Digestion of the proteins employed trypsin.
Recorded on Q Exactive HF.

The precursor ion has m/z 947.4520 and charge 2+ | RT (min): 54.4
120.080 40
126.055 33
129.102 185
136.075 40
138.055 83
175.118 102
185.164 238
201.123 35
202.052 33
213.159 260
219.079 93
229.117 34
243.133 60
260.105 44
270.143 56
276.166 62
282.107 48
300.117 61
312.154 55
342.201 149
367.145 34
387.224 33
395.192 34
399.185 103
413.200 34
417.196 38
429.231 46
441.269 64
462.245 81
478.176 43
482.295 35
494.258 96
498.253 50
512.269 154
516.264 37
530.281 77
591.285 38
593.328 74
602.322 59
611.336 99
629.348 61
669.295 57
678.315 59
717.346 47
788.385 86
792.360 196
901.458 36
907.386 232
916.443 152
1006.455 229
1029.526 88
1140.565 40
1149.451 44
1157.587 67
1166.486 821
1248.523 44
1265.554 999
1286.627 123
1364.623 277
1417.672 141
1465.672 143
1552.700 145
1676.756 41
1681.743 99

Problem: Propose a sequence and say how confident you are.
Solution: VLESTVVC[Carbamidomethyl]VDNSEWTR (0.99)

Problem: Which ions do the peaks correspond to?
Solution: y1 = 175.118, y2 = 276.166, y3 = 462.245, y4 = 591.285, y5 = 678.315, y6 = 792.360, y7 = 907.386, y8 = 1006.455, y9 = 1166.486, y10 = 1265.554, y11 = 1364.623, y12 = 1465.672, y13 = 1552.700, y14 = 1681.743, b2 = 213.159, b3 = 342.201, b4 = 429.231, b5 = 530.281, b6 = 629.348, y9-NH3 = 1149.451, y10-NH3 = 1248.523, b5-H2O = 512.269, b6-H2O = 611.336, a2 = 185.164, TV internal = 201.123, LE internal = 243.133, VC[Carbamidomethyl] internal = 260.105, STVV internal = 387.224, ESTV internal = 417.196